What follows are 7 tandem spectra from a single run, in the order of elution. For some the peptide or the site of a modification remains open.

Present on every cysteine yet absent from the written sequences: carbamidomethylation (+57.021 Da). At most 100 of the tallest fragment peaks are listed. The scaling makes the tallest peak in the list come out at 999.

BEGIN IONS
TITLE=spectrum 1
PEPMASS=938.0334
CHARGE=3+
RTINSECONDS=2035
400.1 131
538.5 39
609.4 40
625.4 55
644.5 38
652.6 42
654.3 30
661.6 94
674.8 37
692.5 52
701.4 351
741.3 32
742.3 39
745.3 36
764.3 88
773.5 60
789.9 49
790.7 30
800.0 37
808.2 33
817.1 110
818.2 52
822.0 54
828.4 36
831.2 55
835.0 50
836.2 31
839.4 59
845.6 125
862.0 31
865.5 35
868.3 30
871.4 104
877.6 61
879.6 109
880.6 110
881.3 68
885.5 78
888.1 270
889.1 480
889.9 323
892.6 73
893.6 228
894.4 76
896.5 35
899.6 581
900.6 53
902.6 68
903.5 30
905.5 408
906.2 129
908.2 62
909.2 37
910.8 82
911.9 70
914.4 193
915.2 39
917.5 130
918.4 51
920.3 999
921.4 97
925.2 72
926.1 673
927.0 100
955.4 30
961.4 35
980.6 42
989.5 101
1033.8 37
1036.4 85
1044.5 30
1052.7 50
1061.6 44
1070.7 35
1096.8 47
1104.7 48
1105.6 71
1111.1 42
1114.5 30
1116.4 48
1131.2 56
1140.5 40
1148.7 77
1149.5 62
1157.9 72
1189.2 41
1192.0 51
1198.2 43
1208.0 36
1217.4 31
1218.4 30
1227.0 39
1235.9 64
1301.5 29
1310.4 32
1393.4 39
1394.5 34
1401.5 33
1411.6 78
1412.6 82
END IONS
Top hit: GGGGNSSSSGSGSGSGSGSPSTGSSGSSSS[Phospho]PGAR
Certainty: 0.40
Alternative assignments: GGGGNSSSSGSGSGSGSGSPSTGSSGSSS[Phospho]SPGAR, probability 0.30; GGGGNSSSSGSGSGSGSGSPSTGSSGSS[Phospho]SSPGAR, probability 0.15; GGGGNSSSSGSGSGSGSGSPSTGSSGS[Phospho]SSSPGAR, probability 0.10
Localization is not certain.
Peak labels, taking the likeliest candidate: y4 = 400.1, y6 = 654.3, y15²⁺ = 701.4, y7 = 741.3, y17-H2O²⁺ = 764.3, y18²⁺ = 817.1, y8 = 828.4, y19²⁺ = 845.6, y20²⁺ = 889.1, parent-H3PO4³⁺ = 905.5, y21²⁺ = 917.5, y23²⁺ = 989.5, b14 or b27²⁺ = 1036.4, y12 = 1116.4, y13 = 1217.4, y13 M+1 = 1218.4, y15 = 1401.5, b19 = 1411.6, b19 M+1 = 1412.6

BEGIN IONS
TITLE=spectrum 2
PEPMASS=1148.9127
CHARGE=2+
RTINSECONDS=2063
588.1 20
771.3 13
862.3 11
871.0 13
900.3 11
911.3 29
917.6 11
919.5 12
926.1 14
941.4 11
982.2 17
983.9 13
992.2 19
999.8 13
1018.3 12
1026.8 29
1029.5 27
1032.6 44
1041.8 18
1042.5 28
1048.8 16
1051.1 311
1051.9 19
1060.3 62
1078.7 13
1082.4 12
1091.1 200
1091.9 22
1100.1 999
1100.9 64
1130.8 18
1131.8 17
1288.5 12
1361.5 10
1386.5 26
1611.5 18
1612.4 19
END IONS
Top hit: AEEEGGS[Phospho]EEEGSDRS[Phospho]PQESK
Certainty: 0.70
Alternative assignments: AEEEGGSEEEGS[Phospho]DRS[Phospho]PQESK, probability 0.25
Localization is not certain.
Peak labels, taking the likeliest candidate: y5 = 588.1, b8-H3PO4 = 771.3, b9-H3PO4 = 900.3, y7 = 911.3, b10-H3PO4 = 1029.5, b18²⁺ = 1032.6, parent-H3PO4²⁺ = 1100.1, b13-H3PO4 = 1288.5, b13 = 1386.5, b15-H3PO4 = 1611.5, b15-H3PO4 M+1 = 1612.4

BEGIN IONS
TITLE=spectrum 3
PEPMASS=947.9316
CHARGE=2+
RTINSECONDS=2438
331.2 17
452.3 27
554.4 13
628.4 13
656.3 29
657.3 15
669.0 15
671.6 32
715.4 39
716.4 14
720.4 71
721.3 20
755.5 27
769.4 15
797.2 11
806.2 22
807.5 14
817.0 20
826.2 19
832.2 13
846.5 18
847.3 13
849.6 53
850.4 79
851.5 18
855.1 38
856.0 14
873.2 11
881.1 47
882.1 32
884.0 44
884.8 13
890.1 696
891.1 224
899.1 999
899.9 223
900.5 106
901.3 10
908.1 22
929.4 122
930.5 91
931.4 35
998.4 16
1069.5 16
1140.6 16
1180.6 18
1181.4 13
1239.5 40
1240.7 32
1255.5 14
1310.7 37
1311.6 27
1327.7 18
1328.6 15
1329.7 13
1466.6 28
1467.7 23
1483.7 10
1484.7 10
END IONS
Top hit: GEATAERPGEAAVASS[Phospho]PSK
Certainty: 0.60
Alternative assignments: GEATAERPGEAAVASSPS[Phospho]K, probability 0.30; GEATAERPGEAAVAS[Phospho]SPSK, probability 0.10
Localization is not certain.
Peak labels, taking the likeliest candidate: y6 = 656.3, b7 = 715.4, b7 M+1 = 716.4, y7 = 755.5, y17-H3PO4²⁺ = 806.2, y17²⁺ = 855.1, parent-H3PO4²⁺ = 899.1, b10 = 998.4, b11 = 1069.5, b12 = 1140.6, b13 = 1239.5, b13 M+1 = 1240.7, b14 = 1310.7, b14 M+1 = 1311.6, b16-H3PO4 = 1466.6, b16-H3PO4 M+1 = 1467.7

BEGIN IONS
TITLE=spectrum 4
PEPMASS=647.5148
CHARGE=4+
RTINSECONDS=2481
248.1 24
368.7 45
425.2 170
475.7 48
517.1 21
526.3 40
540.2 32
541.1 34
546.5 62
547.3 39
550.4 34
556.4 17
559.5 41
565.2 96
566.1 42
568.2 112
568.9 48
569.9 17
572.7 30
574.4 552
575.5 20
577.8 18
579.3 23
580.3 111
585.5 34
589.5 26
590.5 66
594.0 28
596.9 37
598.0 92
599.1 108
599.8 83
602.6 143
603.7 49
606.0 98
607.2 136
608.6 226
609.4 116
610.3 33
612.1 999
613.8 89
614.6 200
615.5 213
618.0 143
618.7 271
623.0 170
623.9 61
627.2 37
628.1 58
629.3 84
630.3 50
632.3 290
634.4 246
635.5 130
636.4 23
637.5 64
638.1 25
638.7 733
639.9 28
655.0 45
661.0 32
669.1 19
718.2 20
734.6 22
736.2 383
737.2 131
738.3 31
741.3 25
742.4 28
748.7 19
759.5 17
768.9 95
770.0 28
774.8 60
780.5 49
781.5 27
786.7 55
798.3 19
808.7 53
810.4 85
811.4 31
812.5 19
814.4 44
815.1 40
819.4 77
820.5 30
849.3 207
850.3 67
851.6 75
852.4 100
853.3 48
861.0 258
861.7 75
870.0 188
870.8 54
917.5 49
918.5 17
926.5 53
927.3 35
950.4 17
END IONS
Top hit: KNDGVKES[Phospho]SES[Phospho]TNTTIEDEDTK
Certainty: 0.30
Alternative assignments: KNDGVKESS[Phospho]ES[Phospho]TNTTIEDEDTK, probability 0.25; KNDGVKES[Phospho]S[Phospho]ESTNTTIEDEDTK, probability 0.25; KNDGVKESS[Phospho]EST[Phospho]NTTIEDEDTK, probability 0.05
Localization is not certain.
Peak labels, taking the likeliest candidate: y2 = 248.1, y7²⁺ = 425.2, b15³⁺ = 580.3, y5 = 607.2, b11-H3PO4²⁺ = 612.1, b16³⁺ = 618.0, parent-H3PO4⁴⁺ = 623.0, y6 = 736.2, y6 M+1 = 737.2, b13²⁺ = 768.9, b14-H2O²⁺ = 810.4, y7 = 849.3, y7 M+1 = 850.3, b15-H2O²⁺ = 861.0, b15²⁺ = 870.0

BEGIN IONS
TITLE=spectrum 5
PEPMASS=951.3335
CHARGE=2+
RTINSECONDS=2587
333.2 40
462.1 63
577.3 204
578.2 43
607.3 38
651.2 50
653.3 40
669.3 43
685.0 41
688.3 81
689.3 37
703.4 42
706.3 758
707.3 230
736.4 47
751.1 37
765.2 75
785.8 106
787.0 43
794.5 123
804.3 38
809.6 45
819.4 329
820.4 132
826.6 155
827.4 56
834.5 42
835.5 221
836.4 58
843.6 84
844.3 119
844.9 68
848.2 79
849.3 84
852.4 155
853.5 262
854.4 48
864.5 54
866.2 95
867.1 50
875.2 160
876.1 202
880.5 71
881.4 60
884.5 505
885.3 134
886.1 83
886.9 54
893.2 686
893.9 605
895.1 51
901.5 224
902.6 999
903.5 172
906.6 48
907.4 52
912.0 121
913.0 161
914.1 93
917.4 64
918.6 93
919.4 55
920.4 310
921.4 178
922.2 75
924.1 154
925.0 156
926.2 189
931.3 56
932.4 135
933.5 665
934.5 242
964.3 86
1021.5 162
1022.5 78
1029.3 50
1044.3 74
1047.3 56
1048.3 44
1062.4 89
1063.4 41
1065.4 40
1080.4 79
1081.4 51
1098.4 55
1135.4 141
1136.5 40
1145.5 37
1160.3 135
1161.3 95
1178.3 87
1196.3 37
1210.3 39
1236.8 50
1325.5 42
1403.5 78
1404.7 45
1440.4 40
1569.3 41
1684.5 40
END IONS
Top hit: ESS[Phospho]DS[Phospho]TNTTIEDEDAK
Certainty: 0.65
Alternative assignments: ES[Phospho]SDS[Phospho]TNTTIEDEDAK, probability 0.15; ESS[Phospho]DST[Phospho]NTTIEDEDAK, probability 0.10
Localization is not certain.
Peak labels, taking the likeliest candidate: y3 = 333.2, y4 = 462.1, y5 = 577.3, y5 M+1 = 578.2, y12-H3PO4²⁺ = 653.3, b6-H3PO4 = 669.3, y6-H2O = 688.3, y6 = 706.3, y6 M+1 = 707.3, y14-H3PO4²⁺ = 794.5, y7 = 819.4, y7 M+1 = 820.4, y14²⁺ = 843.6, parent-H3PO4²⁺ = 902.6, y8 = 920.4, y8 M+1 = 921.4, b8-H2O = 964.3, y9 = 1021.5, y9 M+1 = 1022.5, b9-H2O = 1065.4, b10-H3PO4 = 1098.4, y10 = 1135.4, y10 M+1 = 1136.5, b10-H2O = 1178.3, b10 = 1196.3, b11 = 1325.5, y12 = 1403.5, b12 = 1440.4, b13 = 1569.3, b14 = 1684.5

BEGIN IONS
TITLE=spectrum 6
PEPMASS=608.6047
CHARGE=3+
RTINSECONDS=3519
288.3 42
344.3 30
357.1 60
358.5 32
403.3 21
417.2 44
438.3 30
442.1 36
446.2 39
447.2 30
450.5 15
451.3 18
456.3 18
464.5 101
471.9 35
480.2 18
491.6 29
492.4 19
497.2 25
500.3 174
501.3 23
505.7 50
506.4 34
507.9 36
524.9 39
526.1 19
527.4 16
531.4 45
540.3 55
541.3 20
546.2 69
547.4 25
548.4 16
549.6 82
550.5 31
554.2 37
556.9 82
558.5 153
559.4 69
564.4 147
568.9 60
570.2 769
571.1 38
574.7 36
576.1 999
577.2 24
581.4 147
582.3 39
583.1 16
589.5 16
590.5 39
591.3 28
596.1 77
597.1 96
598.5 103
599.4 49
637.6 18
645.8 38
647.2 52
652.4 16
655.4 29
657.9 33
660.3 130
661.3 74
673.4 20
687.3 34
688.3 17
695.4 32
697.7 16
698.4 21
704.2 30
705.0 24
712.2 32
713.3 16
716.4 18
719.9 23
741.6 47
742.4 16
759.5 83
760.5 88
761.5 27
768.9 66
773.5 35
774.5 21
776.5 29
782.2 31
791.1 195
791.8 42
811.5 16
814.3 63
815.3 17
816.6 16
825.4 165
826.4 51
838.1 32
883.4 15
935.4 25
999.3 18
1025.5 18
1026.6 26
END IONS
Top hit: NEVHTMLGQS[Phospho]TEEIR
Certainty: 0.95
Alternative assignments: none
Formula: C71H119N22O30PS | Residues whose order the peaks leave open: N1-E2, V3-T5, G8-Q9, I14-R15
Peak labels: y2 = 288.3, y3 = 417.2, y8²⁺ = 500.3, b10-H3PO4²⁺ = 540.3, y4 = 546.2, y4 M+1 = 547.4, y9²⁺ = 556.9, b5-NH3 = 564.4, parent-H3PO4³⁺ = 576.1, b5 = 581.4, b5 M+1 = 582.3, y5 = 647.2, b12-H3PO4²⁺ = 655.4, b13-H3PO4²⁺ = 719.9, b14-H3PO4²⁺ = 776.5, y13²⁺ = 791.1, y6 = 814.3, y6 M+1 = 815.3, b7 or b14²⁺ = 825.4

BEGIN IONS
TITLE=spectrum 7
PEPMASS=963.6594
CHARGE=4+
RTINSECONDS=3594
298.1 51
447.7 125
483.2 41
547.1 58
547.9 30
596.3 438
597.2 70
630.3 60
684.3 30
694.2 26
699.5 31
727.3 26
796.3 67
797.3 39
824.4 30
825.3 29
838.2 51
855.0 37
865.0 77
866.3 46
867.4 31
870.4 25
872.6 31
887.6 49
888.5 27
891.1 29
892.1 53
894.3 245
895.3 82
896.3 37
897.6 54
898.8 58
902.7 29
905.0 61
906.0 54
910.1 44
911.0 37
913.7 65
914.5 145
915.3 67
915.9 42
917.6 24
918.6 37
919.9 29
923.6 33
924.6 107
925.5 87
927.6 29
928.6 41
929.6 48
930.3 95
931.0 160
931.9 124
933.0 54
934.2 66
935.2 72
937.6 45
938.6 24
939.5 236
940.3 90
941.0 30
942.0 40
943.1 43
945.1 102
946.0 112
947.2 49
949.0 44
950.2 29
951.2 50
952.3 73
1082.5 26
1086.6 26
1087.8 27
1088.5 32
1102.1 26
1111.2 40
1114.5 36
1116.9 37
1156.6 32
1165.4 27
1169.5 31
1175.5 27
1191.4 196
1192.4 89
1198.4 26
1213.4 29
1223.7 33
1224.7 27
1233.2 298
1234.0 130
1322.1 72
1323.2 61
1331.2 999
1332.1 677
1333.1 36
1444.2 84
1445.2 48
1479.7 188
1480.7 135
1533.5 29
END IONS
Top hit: TDPAPMAPPPRGEEEEEEEEDEPVPEAPS[Phospho]PTQER
Certainty: 0.90
Alternative assignments: none
Formula: C157H240N41O68PS | Residues whose order the peaks leave open: T1-A7, P8-E22, P23-V24, P25-E26, P28-S29, P30-R34
Peak labels: y7²⁺ = 447.7, y10²⁺ = 596.3, y5 = 630.3, b7 = 684.3, y6-H3PO4 = 699.5, y7-H3PO4 = 796.3, y7 = 894.3, y7 M+1 = 895.3, parent-H3PO4⁴⁺ = 939.5, y10 = 1191.4, y10 M+1 = 1192.4, b22²⁺ = 1233.2, b24²⁺ = 1331.2, b26²⁺ = 1444.2, b27²⁺ = 1479.7

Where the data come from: The sample comes from Mus musculus. Sample details: material: hippocampus; time: 9 months of age; extract: TiO2-enriched phosphopeptides. The sample was digested using trypsin. Fragmentation by CID; spectra measured on LTQ Orbitrap Elite. MS2 resolution: low (0.5 m/z tolerance).